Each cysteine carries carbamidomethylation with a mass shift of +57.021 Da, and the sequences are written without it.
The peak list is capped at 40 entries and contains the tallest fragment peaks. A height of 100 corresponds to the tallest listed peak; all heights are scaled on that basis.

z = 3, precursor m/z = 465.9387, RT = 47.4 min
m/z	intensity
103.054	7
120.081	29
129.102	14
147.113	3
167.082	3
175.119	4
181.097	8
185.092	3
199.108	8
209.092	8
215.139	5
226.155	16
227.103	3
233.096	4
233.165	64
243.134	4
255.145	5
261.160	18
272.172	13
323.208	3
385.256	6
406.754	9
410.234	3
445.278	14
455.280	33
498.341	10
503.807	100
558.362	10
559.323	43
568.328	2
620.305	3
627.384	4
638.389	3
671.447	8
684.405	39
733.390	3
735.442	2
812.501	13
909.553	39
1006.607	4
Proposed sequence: FLEPPKGELLPR
Certainty: high, 99%
Other possibilities: n/a
PTMs: none | Chemical formula: C66H106N16O17 | Calculated mass: 1394.7922 Da | Intensity explained: 85% | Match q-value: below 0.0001 | Order taken from the database: F1-L2
Peak annotations:
* 175.119 = y1 +R
* 272.172 = y2 +P
* 385.256 = y3 +L
* 498.341 = y4 +L
* 627.384 = y5 +E
* 684.405 = y6 +G
* 812.501 = y7 +K
* 406.754 = y7²⁺
* 909.553 = y8 +P
* 455.280 = y8²⁺
* 1006.607 = y9 +P
* 503.807 = y9²⁺
* 568.328 = y10²⁺ +E
* 261.160 = b2 +FL
* 255.145 = y2-NH3
* 559.323 = y10-H2O²⁺
* 233.165 = a2
* 199.108 = int. EP-CO
* 209.092 = int. EP-H2O
* 215.139 = int. LE-CO
* 226.155 = int. PK
* 227.103 = int. EP
* 243.134 = int. LE
* 323.208 = int. PPK
* 638.389 = int. PKGELL
* 120.081 = F immonium

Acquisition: Species in the dataset: Sulfurospirillum multivorans and Sulfurospirillum cavolei NBRC 109482. Sample conditions: material: cells; extract: crude extract, short SDS gel cleanup. Digestion of the proteins employed trypsin. The fragmentation method was HCD, and the measurements were made on Orbitrap Fusion.